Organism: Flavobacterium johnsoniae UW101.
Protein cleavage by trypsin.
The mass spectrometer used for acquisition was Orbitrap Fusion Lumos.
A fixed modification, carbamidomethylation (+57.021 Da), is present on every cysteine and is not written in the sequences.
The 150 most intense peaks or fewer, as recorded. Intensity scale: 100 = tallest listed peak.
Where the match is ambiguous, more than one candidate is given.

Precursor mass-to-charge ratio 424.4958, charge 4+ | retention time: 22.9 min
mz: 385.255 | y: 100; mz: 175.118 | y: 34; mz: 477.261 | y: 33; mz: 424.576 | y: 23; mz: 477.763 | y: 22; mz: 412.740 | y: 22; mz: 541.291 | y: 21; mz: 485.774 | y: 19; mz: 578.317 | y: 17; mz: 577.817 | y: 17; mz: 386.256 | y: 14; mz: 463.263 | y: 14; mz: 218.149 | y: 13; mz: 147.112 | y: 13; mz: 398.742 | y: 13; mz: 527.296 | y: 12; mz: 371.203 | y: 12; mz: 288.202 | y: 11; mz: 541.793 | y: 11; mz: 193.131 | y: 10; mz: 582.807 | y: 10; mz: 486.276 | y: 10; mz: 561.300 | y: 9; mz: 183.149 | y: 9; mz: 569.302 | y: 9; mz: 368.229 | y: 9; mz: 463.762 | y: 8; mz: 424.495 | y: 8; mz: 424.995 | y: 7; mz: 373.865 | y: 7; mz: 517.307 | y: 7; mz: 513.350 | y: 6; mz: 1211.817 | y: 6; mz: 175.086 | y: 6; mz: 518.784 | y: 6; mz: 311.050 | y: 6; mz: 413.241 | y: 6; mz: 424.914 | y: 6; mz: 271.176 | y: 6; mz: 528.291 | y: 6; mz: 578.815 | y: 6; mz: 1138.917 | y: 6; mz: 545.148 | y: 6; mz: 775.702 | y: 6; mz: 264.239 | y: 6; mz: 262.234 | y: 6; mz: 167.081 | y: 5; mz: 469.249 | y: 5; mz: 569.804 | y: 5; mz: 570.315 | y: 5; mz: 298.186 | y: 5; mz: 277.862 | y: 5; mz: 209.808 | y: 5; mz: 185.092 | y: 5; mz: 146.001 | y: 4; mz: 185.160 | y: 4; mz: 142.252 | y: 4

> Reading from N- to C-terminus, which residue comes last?
Arginine (R)

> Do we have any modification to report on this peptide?
Negative.

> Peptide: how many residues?
The peptide has 14 residues.

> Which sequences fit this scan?
RVDRPSLEQTKPIR - 99%

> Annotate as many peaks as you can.
internal PS-H2O = 167.08, y1 = 175.12, internal PS = 185.09, y3++ = 193.13, y2-NH3 = 271.18, y2 = 288.20, y3-NH3 = 368.23, b3 = 371.20, y3 = 385.26, y3 isotope = 386.26, b7++ = 412.74, b7++ isotope = 413.24, prec++++ = 424.50, b8++ = 477.26, b8++ isotope = 477.76, y4 = 513.35, b9++ = 541.29, b9++ isotope = 541.79, b10-H2O++ = 582.81

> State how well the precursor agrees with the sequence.
Theory gives m/z 424.4970; the error is then -2.7 ppm.

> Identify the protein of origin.
TonB-dependent receptor, plug (Fjoh_0252, A5FND7), residues 540 to 553.

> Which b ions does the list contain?
b3, b7, b8 and b9.